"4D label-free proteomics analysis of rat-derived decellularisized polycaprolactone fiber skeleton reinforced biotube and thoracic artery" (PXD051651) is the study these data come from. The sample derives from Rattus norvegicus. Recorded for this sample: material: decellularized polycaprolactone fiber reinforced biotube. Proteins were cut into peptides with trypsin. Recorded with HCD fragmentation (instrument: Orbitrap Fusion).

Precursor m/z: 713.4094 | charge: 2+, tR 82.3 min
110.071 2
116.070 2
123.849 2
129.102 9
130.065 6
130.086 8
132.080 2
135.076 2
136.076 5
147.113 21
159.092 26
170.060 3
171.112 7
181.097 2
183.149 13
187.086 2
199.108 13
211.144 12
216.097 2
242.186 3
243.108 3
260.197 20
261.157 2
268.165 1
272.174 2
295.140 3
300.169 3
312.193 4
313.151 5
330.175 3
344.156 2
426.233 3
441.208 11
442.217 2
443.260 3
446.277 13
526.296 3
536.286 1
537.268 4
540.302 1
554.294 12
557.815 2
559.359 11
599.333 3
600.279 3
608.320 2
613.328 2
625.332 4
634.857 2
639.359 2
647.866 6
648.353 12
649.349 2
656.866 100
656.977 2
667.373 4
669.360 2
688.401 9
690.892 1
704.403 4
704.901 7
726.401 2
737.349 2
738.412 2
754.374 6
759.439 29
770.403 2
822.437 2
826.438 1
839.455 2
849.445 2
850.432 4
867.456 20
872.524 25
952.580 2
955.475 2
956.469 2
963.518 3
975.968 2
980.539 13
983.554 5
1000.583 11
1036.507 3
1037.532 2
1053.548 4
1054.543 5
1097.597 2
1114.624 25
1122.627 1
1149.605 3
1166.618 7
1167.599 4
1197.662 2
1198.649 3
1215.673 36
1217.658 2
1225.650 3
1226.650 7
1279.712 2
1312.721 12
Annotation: 147.11 (y1 +K), 260.20 (y2 +L), 446.28 (y3 +W), 559.36 (y4 +L), 688.40 (y5 +E), 759.44 (y6 +A), 872.52 (y7 +L), 1000.58 (y8 +Q), 1114.62 (y9 +N), 557.82 (y9++), 1215.67 (y10 +T), 1312.72 (y11 +P), 656.87 (y11++), 211.14 (b2 +IP), 312.19 (b3 +T), 426.23 (b4 +N), 554.29 (b5 +Q), 667.37 (b6 +L), 738.41 (b7 +A), 867.46 (b8 +E), 980.54 (b9 +L), 1166.62 (b10 +W), 1279.71 (b11 +L), 129.10 (y1-H2O), 130.09 (y1-NH3), 242.19 (y2-H2O), 983.55 (y8-NH3), 1097.60 (y9-NH3), 1197.66 (y10-H2O), 1198.65 (y10-NH3), 599.33 (y10-H2O++), 647.87 (y11-H2O++), 648.35 (y11-NH3++), 536.29 (b5-H2O), 537.27 (b5-NH3), 849.45 (b8-H2O), 850.43 (b8-NH3), 963.52 (b9-NH3), 183.15 (a2), 526.30 (a5), 704.40 (parent-H2O++), 704.90 (parent-NH3++), 171.11 (int PT-CO), 181.10 (int PT-H2O), 199.11 (int PT), 216.10 (int TN), 243.11 (int NQ), 272.17 (int LW-CO), 295.14 (int PTN-H2O), 300.17 (int LW), 313.15 (int PTN), 344.16 (int TNQ), 441.21 (int PTNQ), 625.33 (int PTNQLA), 159.09 (Imm-W)
Peptide: IPTNQLAELWLK
Conf.: 0.99
Other contenders: none in contention
Calculated mass: 1424.8028 Da | Backbone bonds with an ion: 11 of 11 | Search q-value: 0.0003 | Residues whose order the peaks leave open: none